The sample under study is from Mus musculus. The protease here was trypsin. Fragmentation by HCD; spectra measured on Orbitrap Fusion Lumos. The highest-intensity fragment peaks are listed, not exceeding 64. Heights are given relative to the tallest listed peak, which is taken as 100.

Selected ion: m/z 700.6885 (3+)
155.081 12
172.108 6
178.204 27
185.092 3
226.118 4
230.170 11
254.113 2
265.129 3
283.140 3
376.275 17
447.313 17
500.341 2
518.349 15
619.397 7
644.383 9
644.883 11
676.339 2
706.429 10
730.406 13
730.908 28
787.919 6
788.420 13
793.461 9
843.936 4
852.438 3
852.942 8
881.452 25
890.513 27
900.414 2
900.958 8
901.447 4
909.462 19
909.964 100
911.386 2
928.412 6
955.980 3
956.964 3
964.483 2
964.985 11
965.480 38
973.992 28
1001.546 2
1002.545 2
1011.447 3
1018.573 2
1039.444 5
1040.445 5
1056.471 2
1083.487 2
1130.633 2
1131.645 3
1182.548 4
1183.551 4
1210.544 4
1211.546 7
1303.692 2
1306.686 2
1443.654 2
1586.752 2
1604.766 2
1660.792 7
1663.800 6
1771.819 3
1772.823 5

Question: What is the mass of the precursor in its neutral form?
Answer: Subtract 1.00728 from the m/z and multiply the result by 3: 2099.044 Da.

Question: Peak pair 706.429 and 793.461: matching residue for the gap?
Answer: Spacing 87.032 -> serine (S), residue mass 87.032.

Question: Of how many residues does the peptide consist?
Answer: It contains 19 residues.

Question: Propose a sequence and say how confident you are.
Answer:
  GPQGGEDGDRLQPSSTAAK[TMT6plex] | 99%

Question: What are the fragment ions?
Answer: 890.513 is y7; 909.462 is y16++; 447.313 is y2; 376.275 is y1; 518.349 is y3; 730.406 is y12++; 155.081 is b2; 644.883 is y10++ iso1; 230.170 is tag ion; 964.985 is y17-NH3++; 706.429 is y5; 644.383 is y10++; 793.461 is y6; 619.397 is y4; 787.919 is y13++; 1210.544 is b12; 1183.551 is a12 iso1; 1182.548 is a12; 265.129 is b3-H2O; 283.140 is b3; 852.438 is y14++; 1002.545 is y8-NH3 iso1; 964.483 is y17-H2O++; 1018.573 is y8; 1001.546 is y8-NH3; 500.341 is y3-H2O

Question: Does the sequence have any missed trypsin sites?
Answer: It contains 1, located after R10.

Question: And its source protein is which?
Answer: Corrinoid adenosyltransferase MMAB (Mmab, Q9D273), residues 30 to 48.

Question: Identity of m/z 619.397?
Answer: The ion y4 accounts for m/z 619.397: the last 4 residues (TAAK), charge 1+.